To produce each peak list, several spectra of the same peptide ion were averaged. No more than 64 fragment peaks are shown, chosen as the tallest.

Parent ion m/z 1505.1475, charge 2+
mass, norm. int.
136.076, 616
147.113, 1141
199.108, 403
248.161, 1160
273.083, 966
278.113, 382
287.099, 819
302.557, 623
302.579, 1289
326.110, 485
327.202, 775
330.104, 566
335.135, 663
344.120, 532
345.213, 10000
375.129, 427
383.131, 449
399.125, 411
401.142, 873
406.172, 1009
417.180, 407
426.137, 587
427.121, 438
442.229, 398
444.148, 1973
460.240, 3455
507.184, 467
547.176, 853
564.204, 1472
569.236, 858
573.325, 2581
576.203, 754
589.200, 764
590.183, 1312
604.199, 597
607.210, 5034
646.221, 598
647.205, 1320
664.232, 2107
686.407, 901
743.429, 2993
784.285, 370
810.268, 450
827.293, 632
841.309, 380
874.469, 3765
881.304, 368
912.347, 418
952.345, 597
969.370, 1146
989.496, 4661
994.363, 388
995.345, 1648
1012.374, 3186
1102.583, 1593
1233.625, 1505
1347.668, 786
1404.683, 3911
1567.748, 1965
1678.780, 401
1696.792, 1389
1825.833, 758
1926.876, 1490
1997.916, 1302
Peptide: (carb)-GGDGNYGYNAATEEYGNMIDMGILDPTK - 99%
Modified residues: carbamylation on the N-terminus
Theoretical neutral mass: 3008.2804 Da
Explained intensity: 85%
Backbone bonds with an ion: 24 of 27
Source protein: Chaperonin GroEL (groEL, P0A6F5)
Protein positions: 471-498
Protein's organism: Escherichia coli
Residues whose order the peaks leave open: G1-D3, N9-A10
Peak annotations: 136.08 imm Y, 147.11 y1, 199.11 int(PT), 248.16 y2, 273.08 b3, 278.11 int(NY), 287.10 int(DGN), 327.20 y3-H2O, 330.10 b4, 335.14 int(GNY), 344.12 int(GDGN), 345.21 y3, 406.17 int(GYNA), 417.18 int(IDMG), 426.14 b5-H2O, 427.12 b5-NH3, 442.23 y4-H2O, 444.15 b5, 460.24 y4, 573.33 y5, 589.20 b6-H2O, 590.18 b6-NH3, 607.21 b6, 646.22 b7-H2O, 647.21 b7-NH3, 664.23 b7, 686.41 y6, 743.43 y7, 810.27 b8-NH3, 827.29 b8, 874.47 y8, 989.50 y9, 994.36 b10-H2O, 995.35 b10-NH3, 1012.37 b10, 1102.58 y10, 1233.63 y11, 1347.67 y12, 1404.68 y13, 1567.75 y14, 1678.78 y15-H2O, 1696.79 y15, 1825.83 y16, 1926.88 y17, 1997.92 y18

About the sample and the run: Material from Escherichia coli was analysed. Fragmentation was carried out by HCD.